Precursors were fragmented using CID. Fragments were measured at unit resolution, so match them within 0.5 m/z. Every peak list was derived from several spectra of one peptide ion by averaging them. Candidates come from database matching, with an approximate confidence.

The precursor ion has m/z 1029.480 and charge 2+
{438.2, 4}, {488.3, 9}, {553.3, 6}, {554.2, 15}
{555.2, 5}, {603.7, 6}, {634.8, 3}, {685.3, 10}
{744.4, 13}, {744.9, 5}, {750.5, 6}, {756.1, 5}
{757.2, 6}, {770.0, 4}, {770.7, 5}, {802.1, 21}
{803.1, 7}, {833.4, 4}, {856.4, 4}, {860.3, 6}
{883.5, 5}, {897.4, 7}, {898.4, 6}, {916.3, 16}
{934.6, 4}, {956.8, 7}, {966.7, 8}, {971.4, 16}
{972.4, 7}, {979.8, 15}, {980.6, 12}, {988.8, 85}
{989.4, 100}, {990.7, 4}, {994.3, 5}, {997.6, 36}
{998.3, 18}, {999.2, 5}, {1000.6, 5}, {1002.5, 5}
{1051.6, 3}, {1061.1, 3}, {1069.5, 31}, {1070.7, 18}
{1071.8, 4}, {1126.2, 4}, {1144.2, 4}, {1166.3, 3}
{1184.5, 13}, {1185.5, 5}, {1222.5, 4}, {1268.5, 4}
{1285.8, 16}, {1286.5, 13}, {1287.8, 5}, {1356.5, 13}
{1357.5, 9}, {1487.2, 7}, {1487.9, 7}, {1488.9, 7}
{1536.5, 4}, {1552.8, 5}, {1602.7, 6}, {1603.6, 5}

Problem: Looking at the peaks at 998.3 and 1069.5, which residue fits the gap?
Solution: The interval measures 71.2 and matches alanine (A), residue mass 71.0.

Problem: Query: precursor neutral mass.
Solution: Using (m/z − 1.00728) × 2, the mass is 2056.945 Da.

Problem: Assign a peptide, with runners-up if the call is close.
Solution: QVIDDMATDATM(+15.99)FDVNKK [99%]

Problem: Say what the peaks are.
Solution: b4-H2O (438.2) | y4 (488.3) | b5-H2O (553.3) | b5-NH3 (554.2) | b5-NH3 iso1 (555.2) | b6-NH3 (685.3) | y13 2+ (744.4) | y6 (750.5) | y14 2+ (802.1) | b8-H2O (856.4) | y7 (897.4) | y16 2+ (916.3) | b9-H2O (971.4) | b9 (989.4) | y8 (998.3) | y8 iso1 (999.2) | y9 (1069.5) | y9 iso1 (1070.7) | y10 (1184.5) | y10 iso1 (1185.5) | y11-NH3 (1268.5) | y12 (1356.5) | y12 iso1 (1357.5) | y14 (1602.7) | y14 iso1 (1603.6)

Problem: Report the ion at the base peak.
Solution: m/z 989.4 is due to b9, that is, the first 9 residues (QVIDDMATD), charge 1+.

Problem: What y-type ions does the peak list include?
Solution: y4, y6, y7, y8, y9, y10, y12, y13, y14 and y16.

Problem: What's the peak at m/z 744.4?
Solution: The peak at m/z 744.4 is assigned to y13 2+, which represents the last 13 residues (MATDATMFDVNKK), charge 2+.